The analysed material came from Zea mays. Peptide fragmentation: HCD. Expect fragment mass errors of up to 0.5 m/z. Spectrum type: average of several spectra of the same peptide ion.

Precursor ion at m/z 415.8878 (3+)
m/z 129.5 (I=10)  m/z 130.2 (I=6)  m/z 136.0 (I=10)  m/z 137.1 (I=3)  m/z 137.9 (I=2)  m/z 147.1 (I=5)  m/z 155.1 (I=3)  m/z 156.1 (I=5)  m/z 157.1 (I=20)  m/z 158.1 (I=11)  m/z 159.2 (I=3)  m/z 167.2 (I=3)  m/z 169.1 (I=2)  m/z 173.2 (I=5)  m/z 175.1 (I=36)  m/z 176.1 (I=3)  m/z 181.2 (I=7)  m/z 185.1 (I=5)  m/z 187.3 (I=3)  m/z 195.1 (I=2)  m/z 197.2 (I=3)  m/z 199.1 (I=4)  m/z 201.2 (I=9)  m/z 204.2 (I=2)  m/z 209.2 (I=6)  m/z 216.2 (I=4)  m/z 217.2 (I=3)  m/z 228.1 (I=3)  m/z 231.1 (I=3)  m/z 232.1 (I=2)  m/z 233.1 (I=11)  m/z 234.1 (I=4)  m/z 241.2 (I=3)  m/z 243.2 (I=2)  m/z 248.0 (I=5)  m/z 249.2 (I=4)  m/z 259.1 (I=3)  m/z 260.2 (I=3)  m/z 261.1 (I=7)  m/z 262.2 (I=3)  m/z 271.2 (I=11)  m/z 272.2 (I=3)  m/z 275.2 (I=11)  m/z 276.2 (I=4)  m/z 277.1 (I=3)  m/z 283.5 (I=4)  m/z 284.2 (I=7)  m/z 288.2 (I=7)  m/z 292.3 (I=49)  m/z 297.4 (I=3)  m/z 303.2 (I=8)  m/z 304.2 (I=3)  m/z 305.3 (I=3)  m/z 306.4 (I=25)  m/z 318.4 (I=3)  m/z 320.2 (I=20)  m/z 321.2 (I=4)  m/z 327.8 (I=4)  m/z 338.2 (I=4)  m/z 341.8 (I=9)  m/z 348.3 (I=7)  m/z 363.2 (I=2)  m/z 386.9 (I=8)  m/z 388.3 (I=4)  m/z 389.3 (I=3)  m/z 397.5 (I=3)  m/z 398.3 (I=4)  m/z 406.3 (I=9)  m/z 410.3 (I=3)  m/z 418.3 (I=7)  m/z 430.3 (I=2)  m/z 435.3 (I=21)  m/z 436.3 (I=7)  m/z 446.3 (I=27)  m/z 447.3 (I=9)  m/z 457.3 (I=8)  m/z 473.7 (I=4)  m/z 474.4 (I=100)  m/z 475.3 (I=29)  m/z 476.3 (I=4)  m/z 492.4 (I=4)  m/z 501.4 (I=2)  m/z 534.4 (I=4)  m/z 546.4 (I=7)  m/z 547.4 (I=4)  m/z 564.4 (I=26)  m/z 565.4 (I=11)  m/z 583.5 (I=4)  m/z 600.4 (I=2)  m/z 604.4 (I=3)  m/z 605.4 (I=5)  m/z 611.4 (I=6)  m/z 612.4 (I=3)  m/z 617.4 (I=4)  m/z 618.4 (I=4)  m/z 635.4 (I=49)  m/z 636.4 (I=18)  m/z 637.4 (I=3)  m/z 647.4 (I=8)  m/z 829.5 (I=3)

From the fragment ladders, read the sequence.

The precursor sits at m/z 415.8878 with charge 3+, so the neutral mass is 1244.642 Da.

From the C-terminus, the y series, with water plus one proton (19.018) as its origin:
y1 175.1: +156.1 = R
y2 288.2: +113.1 = L/I
y3 435.3: +147.1 = F
y4 564.4: +129.1 = E
y5 635.4: +71.0 = A
y7 829.5: +194.1 = maybe G + H, or P + P; order not shown
From the final y ion to the whole peptide (MH+): 416.1 = a gap, not read here

b ladder, read from the N-terminal end, beginning with a proton (1.007):
b2 320.2: +319.2 = maybe R + Y; order not shown
b4 474.4: +154.2 = maybe G + P; order not shown
b5 611.4: +137.0 = H

The complement of y 829.5 lies 97.0 from b 320.2: P
The complement of y 829.5 lies 57.2 from b 474.4: G

Result: [319.2]PGHAEFLR, incomplete where a mass is shown. Read L as L or I.

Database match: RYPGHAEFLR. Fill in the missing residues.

- RY: calculated 319.164, observed 319.2
Its calculated mass is 1244.641 Da, and the precursor gives 1244.642.

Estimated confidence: very strong, 99%
Annotation: 175.1 = y1, 288.2 = y2, 435.3 = y3, 564.4 = y4, 635.4 = y5, 829.5 = y7, 320.2 = b2, 474.4 = b4, 611.4 = b5, 306.4 = b5^2, 341.8 = b6^2, 157.1 = y1-H2O, 546.4 = y4-H2O, 303.2 = b2-NH3, 292.3 = a2, 446.3 = a4, 271.2 = y2-NH3 or b7^3, 406.3 = b7^2 or y7-H2O^2, 136.0 = imm. Y, 436.3 = y3 13C, 475.3 = b4 13C, 565.4 = y4 13C, 612.4 = b5 13C, 636.4 = y5 13C